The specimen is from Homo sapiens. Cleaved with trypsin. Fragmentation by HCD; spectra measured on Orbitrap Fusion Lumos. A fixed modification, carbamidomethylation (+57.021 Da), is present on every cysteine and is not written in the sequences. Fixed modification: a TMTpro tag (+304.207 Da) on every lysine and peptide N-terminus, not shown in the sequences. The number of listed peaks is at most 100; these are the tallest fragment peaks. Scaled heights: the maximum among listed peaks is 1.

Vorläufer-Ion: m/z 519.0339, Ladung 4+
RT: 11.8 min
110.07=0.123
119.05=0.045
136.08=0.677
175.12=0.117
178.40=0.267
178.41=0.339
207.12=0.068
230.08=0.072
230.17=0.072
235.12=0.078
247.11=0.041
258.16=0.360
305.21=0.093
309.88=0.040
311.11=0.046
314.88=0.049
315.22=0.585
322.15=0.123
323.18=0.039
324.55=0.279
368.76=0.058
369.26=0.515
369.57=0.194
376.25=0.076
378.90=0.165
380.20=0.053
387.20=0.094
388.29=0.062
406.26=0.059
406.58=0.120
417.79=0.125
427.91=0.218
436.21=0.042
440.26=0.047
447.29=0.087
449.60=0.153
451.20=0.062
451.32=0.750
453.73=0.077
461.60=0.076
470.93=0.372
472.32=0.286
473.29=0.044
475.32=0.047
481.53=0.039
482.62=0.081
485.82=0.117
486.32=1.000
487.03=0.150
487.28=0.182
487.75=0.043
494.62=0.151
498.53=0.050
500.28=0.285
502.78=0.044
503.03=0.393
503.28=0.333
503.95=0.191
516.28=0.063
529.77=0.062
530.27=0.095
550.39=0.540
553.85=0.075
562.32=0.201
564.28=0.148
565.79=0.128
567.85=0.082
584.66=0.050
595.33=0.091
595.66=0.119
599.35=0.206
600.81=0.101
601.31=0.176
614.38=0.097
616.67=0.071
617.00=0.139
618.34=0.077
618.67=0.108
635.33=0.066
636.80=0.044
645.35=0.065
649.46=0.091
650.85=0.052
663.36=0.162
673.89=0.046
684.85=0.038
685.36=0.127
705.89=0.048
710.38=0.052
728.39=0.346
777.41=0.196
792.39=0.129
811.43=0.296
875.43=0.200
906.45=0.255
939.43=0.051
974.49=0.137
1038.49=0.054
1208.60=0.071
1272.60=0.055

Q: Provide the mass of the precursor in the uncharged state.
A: Take the m/z, subtract 1.00728, multiply what remains by 4, and you get 2072.106 Da.

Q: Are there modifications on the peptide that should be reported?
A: Yes: oxidation on M5 and oxidation on M10.

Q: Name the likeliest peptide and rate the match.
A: KPHYM[+15.9949]EVLEM[+15.9949]R - secure

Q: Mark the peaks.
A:
* 486.32 = b3++
* 136.08 = immonium Y
* 369.26 = b1++
* 503.03 = p-CH4SO++++
* 470.93 = b6+++
* 258.16 = y2-CH4SO
* 728.39 = y6-CH4SO
* 503.28 = p-CH4SO++++ 13C
* 500.28 = y4-CH4SO
* 324.55 = b3+++
* 427.91 = b5+++
* 599.35 = y5-CH4SO
* 875.43 = y7-CH4SO
* 503.95 = b7+++
* 378.90 = b4+++
* 564.28 = y4
* 792.39 = y6
* 417.79 = b2++
* 110.07 = immonium H
* 322.15 = y2
* 175.12 = y1
* 387.20 = y3-CH4SO
* 305.21 = tag ion
* 567.85 = b4++
* 451.20 = y3
* 1272.60 = y10-CH4SO
* 1038.49 = y8-CH4SO
* 939.43 = y7
* 584.66 = b9+++
* 705.89 = b6++

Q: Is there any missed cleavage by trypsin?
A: None were missed.

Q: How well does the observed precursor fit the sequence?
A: From the calculated m/z, 519.0334, an error of +1.0 ppm follows.

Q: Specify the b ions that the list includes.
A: b1, b2, b3, b4, b5, b6, b7 and b9.